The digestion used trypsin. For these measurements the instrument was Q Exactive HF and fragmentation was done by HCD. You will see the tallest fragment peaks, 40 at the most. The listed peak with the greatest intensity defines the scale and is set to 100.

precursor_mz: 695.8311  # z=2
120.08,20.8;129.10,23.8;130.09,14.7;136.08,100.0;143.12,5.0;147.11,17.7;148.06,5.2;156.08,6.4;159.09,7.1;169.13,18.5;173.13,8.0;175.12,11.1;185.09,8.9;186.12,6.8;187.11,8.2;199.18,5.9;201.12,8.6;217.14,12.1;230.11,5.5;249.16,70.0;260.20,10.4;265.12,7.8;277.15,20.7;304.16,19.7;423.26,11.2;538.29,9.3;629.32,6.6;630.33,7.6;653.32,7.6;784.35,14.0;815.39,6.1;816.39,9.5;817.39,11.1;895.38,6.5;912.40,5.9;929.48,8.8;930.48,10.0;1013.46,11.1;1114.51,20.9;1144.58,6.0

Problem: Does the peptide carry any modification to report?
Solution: No.

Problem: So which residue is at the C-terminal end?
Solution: Lysine, K.

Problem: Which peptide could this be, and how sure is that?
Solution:
#1 IYTTQMDDYLK (very high)

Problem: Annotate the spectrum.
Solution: 147.11 (y1); 260.20 (y2); 423.26 (y3); 538.29 (y4); 653.32 (y5); 784.35 (y6); 1013.46 (y8); 1114.51 (y9); 277.15 (b2); 129.10 (y1-H2O); 130.09 (y1-NH3); 895.38 (y7-NH3); 249.16 (a2); 230.11 (int(TQ)); 265.12 (int(YT)); 136.08 (Imm-Y)